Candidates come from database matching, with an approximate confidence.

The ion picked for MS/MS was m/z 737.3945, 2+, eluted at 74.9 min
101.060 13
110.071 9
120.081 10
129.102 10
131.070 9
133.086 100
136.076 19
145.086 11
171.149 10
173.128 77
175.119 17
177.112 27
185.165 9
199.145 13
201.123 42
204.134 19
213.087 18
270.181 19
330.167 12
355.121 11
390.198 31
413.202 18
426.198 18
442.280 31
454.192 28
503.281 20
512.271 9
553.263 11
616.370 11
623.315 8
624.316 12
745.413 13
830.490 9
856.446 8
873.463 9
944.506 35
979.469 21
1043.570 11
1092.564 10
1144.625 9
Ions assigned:
ion	m/z
a2	173.128
b2	201.123
y9	944.506
y4	390.198
y5	503.281
y2	204.134
b4-H2O	413.202
y7	745.413
b3	330.167
y6	616.370
y10	1043.570
y1-H2O	129.102
y8	873.463
b5-H2O	512.271
y11	1144.625
y8-NH3	856.446
Candidate: SLETVAQELLGEGK [confident]
Modifications: none
Molecular formula: C63H108N16O24
Calculated monoisotopic mass: 1472.7722 Da
Bond coverage: 10 of 13
Residues whose order the peaks leave open: S1-L2, G11-E12, G13-K14

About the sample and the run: The sample was digested using trypsin. For these measurements the instrument was Q Exactive HF and fragmentation was done by HCD.